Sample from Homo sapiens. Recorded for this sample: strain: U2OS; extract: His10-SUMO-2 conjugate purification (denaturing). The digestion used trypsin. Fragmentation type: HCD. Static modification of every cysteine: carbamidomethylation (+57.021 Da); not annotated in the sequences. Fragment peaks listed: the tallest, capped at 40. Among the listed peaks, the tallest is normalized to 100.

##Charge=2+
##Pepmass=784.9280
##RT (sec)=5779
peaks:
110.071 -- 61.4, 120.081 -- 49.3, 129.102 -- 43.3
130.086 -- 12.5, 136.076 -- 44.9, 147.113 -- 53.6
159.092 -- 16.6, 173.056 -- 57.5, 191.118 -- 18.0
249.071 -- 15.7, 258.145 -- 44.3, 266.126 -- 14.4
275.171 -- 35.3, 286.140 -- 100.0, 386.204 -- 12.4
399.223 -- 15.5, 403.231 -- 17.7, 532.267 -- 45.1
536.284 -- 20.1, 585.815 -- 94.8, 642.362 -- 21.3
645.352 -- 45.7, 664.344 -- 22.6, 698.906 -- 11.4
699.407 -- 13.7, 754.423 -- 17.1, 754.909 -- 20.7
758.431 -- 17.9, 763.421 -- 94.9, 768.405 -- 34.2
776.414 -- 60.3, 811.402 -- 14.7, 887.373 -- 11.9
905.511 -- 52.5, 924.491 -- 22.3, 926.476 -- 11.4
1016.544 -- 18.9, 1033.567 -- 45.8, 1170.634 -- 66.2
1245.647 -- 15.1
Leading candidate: [Carbamyl]-EIIHQFILEQQK, probability 0.99
Modified residues: carbamylation on the N-terminus
Chemical formula: C71H113N19O21
Monoisotopic mass: 1567.8358 Da
Precursor error: +3.6 ppm
Bond coverage: 11 of 11
Measured neutral mass: 1567.841 Da
Order taken from the database: none
Peak annotations: y1 147.113; y2 275.171; y3 403.231; y4 532.267; y5 645.352; y6 758.431; y7 905.511; y8 1033.567; y9 1170.634; y9++ 585.815; y10++ 642.362; y11++ 698.906; b1 173.056; b2 286.140; b3 399.223; b4 536.284; b5 664.344; b6 811.402; b7 924.491; y1-H2O 129.102; y1-NH3 130.086; y3-NH3 386.204; y8-NH3 1016.544; a2 258.145; p-NH3++ 776.414; HQ internal 266.126; immonium H 110.071; immonium F 120.081; y11++ isotope 699.407